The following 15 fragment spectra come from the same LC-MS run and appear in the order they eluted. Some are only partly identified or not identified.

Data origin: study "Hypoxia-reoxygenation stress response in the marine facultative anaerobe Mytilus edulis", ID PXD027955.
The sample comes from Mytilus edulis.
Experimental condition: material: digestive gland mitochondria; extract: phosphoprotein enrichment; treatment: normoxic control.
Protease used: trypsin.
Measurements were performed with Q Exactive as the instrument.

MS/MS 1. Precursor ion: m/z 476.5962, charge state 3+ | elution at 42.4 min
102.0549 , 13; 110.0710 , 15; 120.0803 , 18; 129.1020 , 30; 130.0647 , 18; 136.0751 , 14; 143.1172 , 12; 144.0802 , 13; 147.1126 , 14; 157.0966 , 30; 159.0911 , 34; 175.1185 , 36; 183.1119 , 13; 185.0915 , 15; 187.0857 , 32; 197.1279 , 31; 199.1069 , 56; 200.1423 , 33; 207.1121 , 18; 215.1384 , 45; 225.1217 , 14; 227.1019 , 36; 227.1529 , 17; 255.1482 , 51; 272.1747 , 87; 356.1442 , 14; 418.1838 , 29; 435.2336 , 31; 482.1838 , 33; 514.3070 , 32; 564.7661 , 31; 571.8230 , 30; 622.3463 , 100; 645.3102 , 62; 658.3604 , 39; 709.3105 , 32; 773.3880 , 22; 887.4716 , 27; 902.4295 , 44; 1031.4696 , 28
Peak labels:
175.1185 → y1 +R
435.2336 → y3 +PY
887.4716 → y7
571.8230 → y9^2+ +VR
622.3463 → y10^2+ +T
185.0915 → b2 +SP
773.3880 → y6-17
157.0966 → a2
136.0751 → imm. Y
Possible identities:
* SPTVRPQNLPYR (prob. 85%)
Modifications: none | Calculated monoisotopic mass: 1426.7681 Da | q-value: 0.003 | Neutral mass: 1426.767 Da | Order not fixed by the main ion series: S1-P2, V4-R5, P6-L9, P10-Y11

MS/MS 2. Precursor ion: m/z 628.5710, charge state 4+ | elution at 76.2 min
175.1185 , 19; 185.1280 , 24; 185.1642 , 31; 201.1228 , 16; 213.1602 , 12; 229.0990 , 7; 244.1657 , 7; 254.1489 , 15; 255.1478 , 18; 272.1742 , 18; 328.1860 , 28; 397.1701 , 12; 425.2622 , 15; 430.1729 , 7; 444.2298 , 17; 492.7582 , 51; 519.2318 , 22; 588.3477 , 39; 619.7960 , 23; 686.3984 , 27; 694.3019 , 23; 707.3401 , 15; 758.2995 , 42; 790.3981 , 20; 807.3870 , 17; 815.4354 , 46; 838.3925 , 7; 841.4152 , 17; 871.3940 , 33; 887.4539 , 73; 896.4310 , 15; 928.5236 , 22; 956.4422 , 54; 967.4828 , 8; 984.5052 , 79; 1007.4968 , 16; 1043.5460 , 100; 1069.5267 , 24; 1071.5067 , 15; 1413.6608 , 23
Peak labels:
588.3477 → y5
790.3981 → y7 +SD
887.4539 → y8 +P
444.2298 → y8^2+
1413.6608 → y13
707.3401 → y13^2+
185.1280 → b2 +IA
984.5052 → b9
492.7582 → b9^2+
838.3925 → b8-18
967.4828 → b9-17
397.1701 → int PPSD
430.1729 → int PMSN
Possible identities:
* IAQADDELKLPMSNPPSDVRGEK at M+1 (prob. 90%)
Modifications: none | Calculated monoisotopic mass: 2509.2483 Da | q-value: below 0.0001 | Neutral mass: 2510.255 Da (M+1 peak) | Order not fixed by the main ion series: I1-A2, Q3-K9, P11-P15, S17-D18, V19-K23

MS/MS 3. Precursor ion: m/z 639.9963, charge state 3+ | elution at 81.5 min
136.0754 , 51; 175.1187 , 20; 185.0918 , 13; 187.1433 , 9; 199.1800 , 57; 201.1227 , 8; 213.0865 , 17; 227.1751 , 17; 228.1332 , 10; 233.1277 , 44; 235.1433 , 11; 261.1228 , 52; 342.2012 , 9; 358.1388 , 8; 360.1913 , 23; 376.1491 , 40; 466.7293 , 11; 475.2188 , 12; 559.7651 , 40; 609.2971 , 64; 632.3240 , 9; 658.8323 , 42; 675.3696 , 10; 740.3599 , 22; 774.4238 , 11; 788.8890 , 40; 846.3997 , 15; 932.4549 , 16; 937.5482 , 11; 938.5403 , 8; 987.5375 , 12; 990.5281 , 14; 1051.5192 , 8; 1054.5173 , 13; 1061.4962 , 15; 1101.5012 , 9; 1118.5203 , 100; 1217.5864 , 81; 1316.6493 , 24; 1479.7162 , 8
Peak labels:
175.1187 → y1 +R
932.4549 → y7
466.7293 → y7^2+
1061.4962 → y8 +E
1118.5203 → y9 +G
559.7651 → y9^2+
1217.5864 → y10 +V
609.2971 → y10^2+
1316.6493 → y11 +V
658.8323 → y11^2+
1479.7162 → y12 +Y
740.3599 → y12^2+
788.8890 → y13^2+ +P
846.3997 → y14^2+ +D
227.1751 → b2 +IL
342.2012 → b3 +D
1101.5012 → y9-17
199.1800 → a2
185.0918 → int DP-28
201.1227 → int TV
213.0865 → int DP
233.1277 → int PY-28
261.1228 → int PY
360.1913 → int PYV
376.1491 → int DPY
475.2188 → int DPYV
136.0754 → imm. Y
Possible identities:
* ILDPYVVGEEH(+57.02)YTVAR (prob. 60%)
* ILDPYVVGEE(+57.02)HYTVAR (prob. 5%)
Neutral mass: 1916.967 Da

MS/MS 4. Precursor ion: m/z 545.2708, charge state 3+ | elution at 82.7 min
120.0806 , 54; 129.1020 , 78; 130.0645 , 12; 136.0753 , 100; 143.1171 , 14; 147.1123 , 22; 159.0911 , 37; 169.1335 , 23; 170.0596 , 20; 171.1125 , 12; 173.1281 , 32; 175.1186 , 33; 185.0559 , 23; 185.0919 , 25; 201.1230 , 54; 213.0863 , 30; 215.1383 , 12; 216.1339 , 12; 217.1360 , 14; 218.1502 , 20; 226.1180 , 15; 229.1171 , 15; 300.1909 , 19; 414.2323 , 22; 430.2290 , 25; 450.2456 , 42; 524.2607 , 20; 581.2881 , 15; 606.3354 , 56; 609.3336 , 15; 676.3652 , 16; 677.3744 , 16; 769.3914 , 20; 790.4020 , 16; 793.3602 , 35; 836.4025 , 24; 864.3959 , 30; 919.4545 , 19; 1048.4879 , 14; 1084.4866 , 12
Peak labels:
175.1186 → y1 +R
450.2456 → y4 +FAG
606.3354 → y6 +GV
769.3914 → y7 +Y
524.2607 → b4
793.3602 → b7 +PDG
864.3959 → b8 +A
1084.4866 → b10 +YG
836.4025 → a8
120.0806 → imm. F
136.0753 → imm. Y
Possible identities:
* RFYGPDGAYGVFAGR at M+1 (prob. 99%)
Modifications: none | Calculated monoisotopic mass: 1631.7845 Da | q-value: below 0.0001 | Neutral mass: 1632.791 Da (M+1 peak) | Order not fixed by the main ion series: R1-G4, P5-G7, F12-G14

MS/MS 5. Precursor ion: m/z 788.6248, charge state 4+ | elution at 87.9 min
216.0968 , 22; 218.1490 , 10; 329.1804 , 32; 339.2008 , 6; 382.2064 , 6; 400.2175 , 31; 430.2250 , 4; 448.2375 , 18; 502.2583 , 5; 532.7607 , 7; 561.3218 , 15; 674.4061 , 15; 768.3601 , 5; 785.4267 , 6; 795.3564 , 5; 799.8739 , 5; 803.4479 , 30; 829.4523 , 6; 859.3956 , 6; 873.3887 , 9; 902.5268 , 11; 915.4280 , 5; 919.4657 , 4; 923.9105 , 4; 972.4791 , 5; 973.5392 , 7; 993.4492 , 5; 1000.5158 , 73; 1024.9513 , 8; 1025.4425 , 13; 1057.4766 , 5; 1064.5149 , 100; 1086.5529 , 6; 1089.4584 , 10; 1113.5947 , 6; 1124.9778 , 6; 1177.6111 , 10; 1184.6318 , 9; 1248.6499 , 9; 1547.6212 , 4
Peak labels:
218.1490 → y2 +AK
448.2375 → y4 +TE
561.3218 → y5 +I
674.4061 → y6 +L
803.4479 → y7 +E
902.5268 → y8 +V
973.5392 → y9 +A
502.2583 → b6
859.3956 → b9 +PME
972.4791 → b10 +I
799.8739 → b16^2+
873.3887 → b17^2+ +M(+15.99)
923.9105 → b18^2+ +T
1024.9513 → b20^2+ +SD
1089.4584 → b21^2+ +E
1124.9778 → b22^2+ +A
329.1804 → y3-18
430.2250 → y4-18
785.4267 → y7-18
768.3601 → y14-17^2+
Possible identities:
* STAGGKPMEITGTHTEM(+15.99)TSDEAVELITEAK at M+1 (prob. 90%)
Modifications: oxidation on M17 | Calculated monoisotopic mass: 3149.4744 Da | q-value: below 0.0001 | Neutral mass: 3150.470 Da (M+1 peak) | Order not fixed by the main ion series: S1-K6, P7-E9, T11-E16, S19-D20, T27-E28, A29-K30

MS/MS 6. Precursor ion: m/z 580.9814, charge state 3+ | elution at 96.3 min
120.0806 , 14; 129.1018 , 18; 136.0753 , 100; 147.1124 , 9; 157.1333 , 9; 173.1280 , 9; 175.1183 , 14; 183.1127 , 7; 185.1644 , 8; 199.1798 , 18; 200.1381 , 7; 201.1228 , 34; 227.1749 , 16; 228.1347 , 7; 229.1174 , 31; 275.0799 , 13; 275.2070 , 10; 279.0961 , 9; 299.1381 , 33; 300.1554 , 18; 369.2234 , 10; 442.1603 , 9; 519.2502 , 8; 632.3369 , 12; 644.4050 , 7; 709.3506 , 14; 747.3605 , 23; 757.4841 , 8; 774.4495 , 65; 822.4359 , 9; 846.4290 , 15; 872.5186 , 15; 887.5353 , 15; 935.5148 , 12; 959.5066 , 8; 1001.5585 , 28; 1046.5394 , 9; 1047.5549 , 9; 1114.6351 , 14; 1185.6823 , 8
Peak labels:
147.1124 → y1 +K
275.2070 → y2 +K
644.4050 → y5 +QQI
757.4841 → y6 +L
872.5186 → y7 +D
1001.5585 → y8 +E
1114.6351 → y9 +L
1185.6823 → y10 +A
442.1603 → b3 +YYD
129.1018 → y1-18
299.1381 → a2
300.1554 → int DLA
136.0753 → imm. Y
Possible identities:
* YYDLALEDLQQIKK at M+1 (prob. 99%)
Modifications: none | Calculated monoisotopic mass: 1738.9142 Da | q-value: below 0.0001 | Neutral mass: 1739.922 Da (M+1 peak) | Order not fixed by the main ion series: Y1-D3, Q10-I12

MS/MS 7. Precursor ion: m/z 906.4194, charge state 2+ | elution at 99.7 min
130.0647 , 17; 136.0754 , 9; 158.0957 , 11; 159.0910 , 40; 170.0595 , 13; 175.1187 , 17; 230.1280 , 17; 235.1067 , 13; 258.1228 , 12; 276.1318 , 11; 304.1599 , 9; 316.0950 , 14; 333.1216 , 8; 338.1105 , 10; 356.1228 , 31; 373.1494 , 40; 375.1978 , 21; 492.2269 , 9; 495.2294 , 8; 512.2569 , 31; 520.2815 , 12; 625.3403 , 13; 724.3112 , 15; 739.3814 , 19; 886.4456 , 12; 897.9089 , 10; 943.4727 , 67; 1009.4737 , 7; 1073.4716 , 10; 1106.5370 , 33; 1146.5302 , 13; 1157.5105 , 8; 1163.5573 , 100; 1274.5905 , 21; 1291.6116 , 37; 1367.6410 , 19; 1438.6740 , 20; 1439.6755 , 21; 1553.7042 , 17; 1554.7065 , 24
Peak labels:
175.1187 → y1 +R
304.1599 → y2 +E
375.1978 → y3 +A
512.2569 → y4 +H
625.3403 → y5 +L
739.3814 → y6 +N
886.4456 → y7 +F
943.4727 → y8 +G
1106.5370 → y9 +Y
1163.5573 → y10 +G
1291.6116 → y11 +Q
1438.6740 → y12 +F
1553.7042 → y13 +D
258.1228 → b2 +WA
373.1494 → b3 +D
495.2294 → y4-17
1146.5302 → y10-17
1274.5905 → y11-17
230.1280 → a2
276.1318 → int FQ
136.0754 → imm. Y
159.0910 → imm. W
1439.6755 → y12 13C
1554.7065 → y13 13C
Possible identities:
* WADFQGYGFNLHAER at M+1 (prob. 99%)
Modifications: none | Calculated monoisotopic mass: 1809.8223 Da | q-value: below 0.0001 | Neutral mass: 1810.824 Da (M+1 peak) | Order not fixed by the main ion series: W1-A2

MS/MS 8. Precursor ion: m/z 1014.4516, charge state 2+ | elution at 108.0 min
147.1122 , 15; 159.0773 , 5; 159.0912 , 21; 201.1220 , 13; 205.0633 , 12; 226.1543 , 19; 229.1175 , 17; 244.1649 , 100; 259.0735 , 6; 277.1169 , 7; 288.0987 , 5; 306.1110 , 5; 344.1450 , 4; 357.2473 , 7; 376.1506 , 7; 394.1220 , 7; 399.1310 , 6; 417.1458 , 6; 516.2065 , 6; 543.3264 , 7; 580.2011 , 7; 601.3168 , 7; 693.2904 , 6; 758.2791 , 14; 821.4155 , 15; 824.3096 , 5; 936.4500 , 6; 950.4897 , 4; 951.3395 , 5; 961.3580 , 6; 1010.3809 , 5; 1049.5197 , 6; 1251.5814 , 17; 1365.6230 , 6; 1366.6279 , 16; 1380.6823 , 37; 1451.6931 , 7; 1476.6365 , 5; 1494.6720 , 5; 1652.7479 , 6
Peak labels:
147.1122 → y1 +K
244.1649 → y2 +P
357.2473 → y3 +I
543.3264 → y4 +W
821.4155 → y6 +YD
936.4500 → y7 +D
1049.5197 → y8 +I
1251.5814 → y10 +SD
1366.6279 → y11 +N(+0.98)
1494.6720 → y12 +Q
1652.7479 → y14 +GT
229.1175 → b2 +VE
376.1506 → b3 +M(+15.99)
226.1543 → y2-18
1476.6365 → y12-18
516.2065 → b5-18
961.3580 → b9-18
201.1220 → a2
159.0773 → int GT
205.0633 → int M(+15.99)G
288.0987 → int M(+15.99)GT-18
306.1110 → int M(+15.99)GT
344.1450 → int DID
394.1220 → int DYD
580.2011 → int DYDW
159.0912 → imm. W
Possible identities:
* VEM(+15.99)GTQN(+0.98)SDIDYDWIPK (prob. 75%)
* VEM(+15.99)GTQ(+0.98)NSDIDYDWIPK (prob. 25%)
Neutral mass: 2026.889 Da

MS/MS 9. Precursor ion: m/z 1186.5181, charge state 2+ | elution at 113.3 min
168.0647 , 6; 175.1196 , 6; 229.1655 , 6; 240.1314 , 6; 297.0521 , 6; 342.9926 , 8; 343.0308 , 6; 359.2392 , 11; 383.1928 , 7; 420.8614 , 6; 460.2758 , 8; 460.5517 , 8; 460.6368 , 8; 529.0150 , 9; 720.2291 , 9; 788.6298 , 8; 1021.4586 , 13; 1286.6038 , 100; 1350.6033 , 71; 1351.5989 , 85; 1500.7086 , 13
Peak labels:
175.1196 → y1 +R
359.2392 → y3 +LA
1350.6033 → y11
1021.4586 → b9
1286.6038 → y11-64
383.1928 → b4-18
1351.5989 → y11 13C
Possible identities:
* EGITEDYNVPM(+15.99)TSWEEDLAR at M+1 (prob. 30%)
* EGITEDYNVPMTSW(+15.99)EEDLAR at M+1 (prob. 25%)
Neutral mass: 2371.022 Da (M+1 peak)

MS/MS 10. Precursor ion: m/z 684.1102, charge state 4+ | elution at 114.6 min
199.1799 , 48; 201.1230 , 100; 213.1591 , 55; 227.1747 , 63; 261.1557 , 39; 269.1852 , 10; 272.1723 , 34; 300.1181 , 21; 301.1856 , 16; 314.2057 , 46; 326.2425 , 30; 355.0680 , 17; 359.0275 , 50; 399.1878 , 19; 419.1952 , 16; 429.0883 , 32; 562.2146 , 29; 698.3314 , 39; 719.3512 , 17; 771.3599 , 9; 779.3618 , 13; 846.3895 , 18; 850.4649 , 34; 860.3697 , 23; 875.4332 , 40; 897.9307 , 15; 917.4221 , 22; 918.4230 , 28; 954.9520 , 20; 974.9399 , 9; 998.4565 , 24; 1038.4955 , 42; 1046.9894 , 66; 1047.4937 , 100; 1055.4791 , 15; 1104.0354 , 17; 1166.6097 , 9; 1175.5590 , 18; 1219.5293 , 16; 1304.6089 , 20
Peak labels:
261.1557 → y2 +NK
719.3512 → y6
875.4332 → y8 +GV
1038.4955 → y9 +Y
1175.5590 → y10 +H
1304.6089 → y11 +E
954.9520 → y16^2+
998.4565 → y17^2+ +S
1046.9894 → y18^2+ +P
698.3314 → y18^3+
201.1230 → b2 +SL
314.2057 → b3 +I
300.1181 → int PSD
326.2425 → int IIV
562.2146 → int PSDFD
1047.4937 → y18^2+ 13C
Possible identities:
* SLIIVIPSDFDKVEHYGVNC(+57.02)AINK at M+2 (prob. 90%)
Modifications: carbamidomethylation on C20 | Calculated monoisotopic mass: 2730.4051 Da | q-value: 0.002 | Neutral mass: 2732.412 Da (M+2 peak) | Order not fixed by the main ion series: S1-L2, I4-I6, D9-V13, G17-V18, N19-I22, N23-K24

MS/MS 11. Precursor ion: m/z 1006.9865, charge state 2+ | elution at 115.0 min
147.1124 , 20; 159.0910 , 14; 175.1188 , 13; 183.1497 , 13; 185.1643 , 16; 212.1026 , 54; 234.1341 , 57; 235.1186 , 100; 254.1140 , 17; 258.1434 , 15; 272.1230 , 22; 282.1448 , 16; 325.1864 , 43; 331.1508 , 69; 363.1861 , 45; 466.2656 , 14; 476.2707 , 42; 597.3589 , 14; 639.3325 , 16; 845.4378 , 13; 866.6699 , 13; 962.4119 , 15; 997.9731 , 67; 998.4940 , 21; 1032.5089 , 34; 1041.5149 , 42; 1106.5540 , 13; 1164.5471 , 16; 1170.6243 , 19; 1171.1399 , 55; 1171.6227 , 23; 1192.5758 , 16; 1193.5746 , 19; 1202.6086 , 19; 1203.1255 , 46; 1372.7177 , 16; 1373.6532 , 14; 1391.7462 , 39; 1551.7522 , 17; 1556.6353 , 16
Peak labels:
147.1124 → y1 +K
363.1861 → y3 +SE
476.2707 → y4 +L
639.3325 → y5 +Y
235.1186 → b2 +HP
258.1434 → y2-18
331.1508 → b3-18
997.9731 → precursor-17^2+
212.1026 → int PN
325.1864 → int PNI
Possible identities:
* HPNIVNFLDC(+57.02)YYLSEK at M+1 (prob. 90%)
Modifications: carbamidomethylation on C10 | Calculated monoisotopic mass: 2010.9509 Da | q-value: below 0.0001 | Neutral mass: 2011.958 Da (M+1 peak) | Order not fixed by the main ion series: H1-P2, N3-Y11, S14-E15

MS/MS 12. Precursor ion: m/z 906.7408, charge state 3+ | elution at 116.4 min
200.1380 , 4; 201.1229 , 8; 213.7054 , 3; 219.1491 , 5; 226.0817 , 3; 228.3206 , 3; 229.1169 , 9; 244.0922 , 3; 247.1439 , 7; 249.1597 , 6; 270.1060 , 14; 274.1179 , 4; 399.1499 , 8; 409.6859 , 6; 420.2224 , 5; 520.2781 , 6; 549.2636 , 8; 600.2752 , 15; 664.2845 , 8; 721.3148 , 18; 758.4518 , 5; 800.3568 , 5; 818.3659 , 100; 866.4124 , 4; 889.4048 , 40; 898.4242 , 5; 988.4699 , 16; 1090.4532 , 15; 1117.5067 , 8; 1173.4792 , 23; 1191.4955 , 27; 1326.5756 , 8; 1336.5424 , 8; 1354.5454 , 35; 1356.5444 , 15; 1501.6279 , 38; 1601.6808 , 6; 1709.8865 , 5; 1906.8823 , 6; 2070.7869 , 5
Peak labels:
420.2224 → y3 +SWK
549.2636 → y4 +E
664.2845 → y5 +D
721.3148 → y6 +G
818.3659 → y7 +P
409.6859 → y7^2+
889.4048 → y8 +A
988.4699 → y9 +V
1117.5067 → y10 +E
600.2752 → b5
1090.4532 → b9
1191.4955 → b10 +T
1354.5454 → b11 +Y
1501.6279 → b12 +F
800.3568 → y7-18
1173.4792 → b10-18
1336.5424 → b11-18
249.1597 → a2
201.1229 → int VE-28
219.1491 → int FV-28
229.1169 → int VE
247.1439 → int FV
270.1060 → int PGD
274.1179 → int SW
399.1499 → int PGDE
Possible identities:
* YIADHPDYDTYFVEVAPGDESWK at M+1 (prob. 99%)
Modifications: none | Calculated monoisotopic mass: 2716.1969 Da | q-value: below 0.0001 | Neutral mass: 2717.201 Da (M+1 peak) | Order not fixed by the main ion series: Y1-H5, P6-D9, S21-K23

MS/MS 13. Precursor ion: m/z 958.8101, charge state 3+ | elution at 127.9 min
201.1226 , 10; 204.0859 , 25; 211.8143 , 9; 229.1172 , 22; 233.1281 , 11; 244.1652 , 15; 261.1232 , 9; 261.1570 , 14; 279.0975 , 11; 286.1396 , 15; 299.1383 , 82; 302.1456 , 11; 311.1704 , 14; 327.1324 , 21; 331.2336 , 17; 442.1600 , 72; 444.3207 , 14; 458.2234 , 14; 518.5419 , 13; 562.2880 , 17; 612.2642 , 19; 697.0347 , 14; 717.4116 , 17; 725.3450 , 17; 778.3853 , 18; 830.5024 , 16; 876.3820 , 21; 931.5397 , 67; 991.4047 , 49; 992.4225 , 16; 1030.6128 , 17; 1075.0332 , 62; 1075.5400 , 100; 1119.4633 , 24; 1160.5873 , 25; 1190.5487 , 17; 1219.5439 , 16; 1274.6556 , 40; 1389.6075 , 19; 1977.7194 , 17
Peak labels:
331.2336 → y3 +AIK
444.3207 → y4 +L
717.4116 → y7 +DSA
830.5024 → y8 +I
931.5397 → y9 +T
1030.6128 → y10 +V
1075.5400 → y19^2+
1160.5873 → y21^2+ +GL
1274.6556 → y23^2+ +DL
327.1324 → b2 +YY
442.1600 → b3 +D
612.2642 → b5 +LG
725.3450 → b6 +L
562.2880 → b9-18^2+
299.1383 → a2
201.1226 → int VT
229.1172 → int DL
233.1281 → int PY-28
261.1232 → int PY
279.0975 → int YD
286.1396 → int DLG
Possible identities:
* YYDLGLPYRDQ(+0.98)TDDQVTIDSALAIK (prob. 40%)
* YYDLGLPYRDQTDDQ(+0.98)VTIDSALAIK (prob. 30%)
* YYDLGLPYRDQTDDQVTIDSALAIK at M+1 (prob. 10%)
Neutral mass: 2873.408 Da

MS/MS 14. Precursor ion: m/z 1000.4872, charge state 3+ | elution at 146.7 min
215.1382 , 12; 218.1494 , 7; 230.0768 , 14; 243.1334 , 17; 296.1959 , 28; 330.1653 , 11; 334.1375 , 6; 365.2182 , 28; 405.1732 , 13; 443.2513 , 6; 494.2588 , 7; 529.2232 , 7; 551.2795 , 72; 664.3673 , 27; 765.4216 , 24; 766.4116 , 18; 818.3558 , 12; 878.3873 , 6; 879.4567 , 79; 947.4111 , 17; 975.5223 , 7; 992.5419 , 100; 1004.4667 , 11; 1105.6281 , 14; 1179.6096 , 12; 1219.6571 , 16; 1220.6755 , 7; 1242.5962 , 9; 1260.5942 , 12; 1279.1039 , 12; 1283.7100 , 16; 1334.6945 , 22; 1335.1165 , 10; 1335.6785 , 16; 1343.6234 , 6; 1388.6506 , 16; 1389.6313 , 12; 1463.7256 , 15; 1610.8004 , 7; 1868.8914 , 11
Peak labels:
218.1494 → y2 +AK
365.2182 → y3 +F
494.2588 → y4 +E
551.2795 → y5 +G
664.3673 → y6 +I
765.4216 → y7 +T
879.4567 → y8 +N
992.5419 → y9 +I
1105.6281 → y10 +I
1219.6571 → y11 +N
1334.6945 → y12 +D
1463.7256 → y13 +E
1610.8004 → y14 +F
1868.8914 → y16 +EQ(+0.98)
1279.1039 → y22^2+
1343.6234 → y23^2+ +E
443.2513 → b4
1260.5942 → b11
1389.6313 → b12 +Q(+0.98)
1004.4667 → b17^2+
975.5223 → y9-17
1335.1165 → y23-17^2+
296.1959 → b3-18
1242.5962 → b11-18
215.1382 → int TI
230.0768 → int ND
243.1334 → int IE
330.1653 → int SIE
334.1375 → int GEF
Possible identities:
* LSIETNDETKEQ(+0.98)FEDNIINTIGEFAK (prob. 85%)
* LSIETN(+0.98)DETKEQFEDNIINTIGEFAK (prob. 5%)
* LSIETNDETKEQFEDNIINTIGEFAK at M+1 (prob. 5%)
Modifications: deamidation on Q12 | Calculated monoisotopic mass: 2998.4295 Da | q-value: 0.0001 | Neutral mass: 2998.440 Da | Order not fixed by the main ion series: L1-I3, T5-K10, A25-K26

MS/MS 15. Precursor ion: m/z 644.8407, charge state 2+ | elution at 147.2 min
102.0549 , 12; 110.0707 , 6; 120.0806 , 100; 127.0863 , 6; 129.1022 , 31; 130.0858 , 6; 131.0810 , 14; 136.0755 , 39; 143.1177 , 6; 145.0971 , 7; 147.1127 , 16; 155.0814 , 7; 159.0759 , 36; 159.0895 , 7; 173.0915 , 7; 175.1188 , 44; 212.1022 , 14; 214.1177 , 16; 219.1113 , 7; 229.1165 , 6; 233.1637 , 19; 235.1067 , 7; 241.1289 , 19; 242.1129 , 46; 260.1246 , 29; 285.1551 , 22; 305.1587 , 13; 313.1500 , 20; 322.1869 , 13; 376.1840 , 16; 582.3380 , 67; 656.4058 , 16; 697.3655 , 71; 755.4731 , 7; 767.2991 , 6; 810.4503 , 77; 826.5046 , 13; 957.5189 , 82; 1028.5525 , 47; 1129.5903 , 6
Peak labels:
175.1188 → y1 +R
322.1869 → y2 +F
582.3380 → y4 +FL
697.3655 → y5 +D
810.4503 → y6 +L
957.5189 → y7 +F
1028.5525 → y8 +A
159.0759 → b2 +TG
260.1246 → b3 +T
305.1587 → y2-17
242.1129 → b3-18
313.1500 → b4-18
131.0810 → a2
145.0971 → int TA-28
155.0814 → int TA-18
173.0915 → int TA
219.1113 → int AF
229.1165 → int LD
376.1840 → int FLD
120.0806 → imm. F
Possible identities:
* TGTAFLDFLFR at M+1 (prob. 99%)
Modifications: none | Calculated monoisotopic mass: 1286.6659 Da | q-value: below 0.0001 | Neutral mass: 1287.667 Da (M+1 peak) | Order not fixed by the main ion series: T1-G2, F8-L9